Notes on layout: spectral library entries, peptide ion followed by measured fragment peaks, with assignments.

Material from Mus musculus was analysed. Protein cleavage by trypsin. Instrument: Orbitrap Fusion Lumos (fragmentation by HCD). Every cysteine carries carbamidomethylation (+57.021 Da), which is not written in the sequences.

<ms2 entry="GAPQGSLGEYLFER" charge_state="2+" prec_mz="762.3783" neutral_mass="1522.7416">
<mzs>120.080 129.101 136.075 147.112 173.128 173.498 175.118 201.123 203.066 210.025 213.086 226.118 246.181 282.107 300.118 316.149 326.170 472.276 542.243 557.299 573.325 628.330 642.324 656.289 689.838 698.351 759.405 769.376 835.948 856.416 893.460 913.446 941.484 967.486 985.504 1026.532 1042.517 1043.015 1113.591 1170.582</mzs>
<intensities>8.1 10.7 10.8 11.3 100.0 20.5 5.3 31.4 9.4 11.5 10.2 15.3 10.7 5.8 6.2 13.9 8.1 28.0 5.3 6.7 6.7 5.6 7.4 8.3 11.7 34.4 5.4 9.8 7.3 5.2 5.1 19.5 16.2 5.4 7.5 7.8 8.3 11.6 40.3 23.2</intensities>
<ion>"immonium F" "" "immonium Y" "" "" "" "y(1)" "" "" "" "" "b(3)" "" "" "" "" "" "" "" "" "" "" "" "" "y(12)-NH3^2" "y(12)^2" "" "" "" "y(6)" "" "y(7)" "" "" "" "y(8)" "" "" "" "y(10)"</ion>
</ms2>
ID confidence: almost certain

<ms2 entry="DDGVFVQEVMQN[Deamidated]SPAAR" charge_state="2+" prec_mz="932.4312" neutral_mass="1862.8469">
<mzs>120.080 129.102 136.075 173.494 175.119 210.024 231.061 240.098 244.131 246.156 272.123 288.082 304.163 341.145 357.177 359.157 373.135 375.201 387.150 414.245 501.278 506.762 516.207 534.218 603.308 616.303 744.367 835.444 875.405 974.471 999.440 1103.515 1128.488 1202.531 1203.557 1231.566 1330.645 1331.623 1351.643 1477.715</mzs>
<intensities>9.3 20.6 9.3 100.0 11.9 20.9 8.9 15.5 8.9 8.7 10.8 41.6 8.7 11.1 13.7 25.8 10.7 8.9 29.6 36.5 93.5 10.6 8.7 19.6 12.0 42.6 21.1 9.0 47.9 33.3 9.8 31.3 9.2 12.5 9.5 29.4 21.6 14.6 12.2 16.9</intensities>
<ion>"immonium F" "" "" "" "y(1)" "" "b(2)" "" "" "y(2)" "internal-DGV" "b(3)" "internal-GVF" "" "internal-VQE" "a(4)" "" "internal-FVQ" "b(4)" "y(4)" "y(5)" "" "b(5)-H2O" "b(5)" "" "y(6)" "y(7)" "" "y(8)" "y(9)" "" "y(10)" "" "" "" "y(11)" "y(12)" "" "" "y(13)"</ion>
</ms2>
ID confidence: almost certain

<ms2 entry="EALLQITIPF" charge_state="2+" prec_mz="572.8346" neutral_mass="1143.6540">
<mzs>120.080 136.075 149.458 163.111 166.086 173.493 178.053 185.117 201.087 201.112 210.025 227.176 242.150 263.139 296.161 310.212 314.171 325.187 326.171 355.236 376.225 381.252 397.209 409.247 419.196 426.273 427.257 438.274 510.296 528.315 551.354 555.320 623.382 624.378 638.355 732.438 751.442 769.451 928.562 983.477</mzs>
<intensities>6.3 3.7 1.9 4.7 5.9 6.6 3.7 2.6 3.7 2.6 4.9 1.8 6.2 100.0 2.4 2.8 6.6 5.5 1.9 3.4 1.8 3.3 8.9 4.1 2.6 2.7 5.6 4.9 12.5 2.4 2.0 7.1 7.0 2.2 3.8 2.6 5.8 2.1 4.4 2.2</intensities>
<ion>"immonium F" "" "" "" "y(1)" "" "" "" "b(2)" "" "" "internal-LL" "internal-LQ" "y(2)" "b(3)-H2O" "" "b(3)" "" "" "internal-LLQ" "y(3)" "" "" "b(4)-H2O" "" "internal-ALLQ" "b(4)" "" "" "" "" "b(5)" "" "" "" "" "b(7)-H2O" "b(7)" "" ""</ion>
</ms2>
ID confidence: almost certain

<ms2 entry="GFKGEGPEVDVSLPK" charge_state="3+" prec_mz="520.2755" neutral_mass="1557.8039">
<mzs>120.081 129.102 136.076 147.113 159.065 173.488 177.102 181.097 187.108 199.180 201.123 215.103 226.155 227.103 244.166 284.124 299.062 300.063 302.136 337.169 357.250 372.191 397.209 444.283 543.351 570.290 576.279 598.286 658.378 697.399 749.432 757.447 784.362 802.375 810.402 812.417 860.462 868.482 886.489 1016.476</mzs>
<intensities>29.3 37.4 30.6 10.7 35.1 9.0 30.5 11.8 16.0 15.5 19.6 13.1 13.7 8.0 100.0 18.1 8.3 8.4 9.3 7.5 10.2 12.2 8.6 24.7 29.3 7.9 45.2 23.4 75.0 38.4 59.4 34.4 10.5 46.3 14.9 22.6 11.0 11.8 8.8 9.2</intensities>
<ion>"immonium F" "y(1)-H2O" "" "y(1)" "" "" "a(2)" "" "internal-VS" "" "internal-SL" "internal-VD" "y(2)-H2O" "internal-PE" "y(2)" "internal-EGP" "" "" "internal-DVS" "b(7)^2" "y(3)" "internal-KGEG" "" "y(4)" "y(5)" "" "b(6)" "" "y(6)" "" "" "y(7)" "b(8)-H2O" "b(8)" "" "" "" "y(8)-H2O" "y(8)" "b(10)"</ion>
</ms2>
ID confidence: almost certain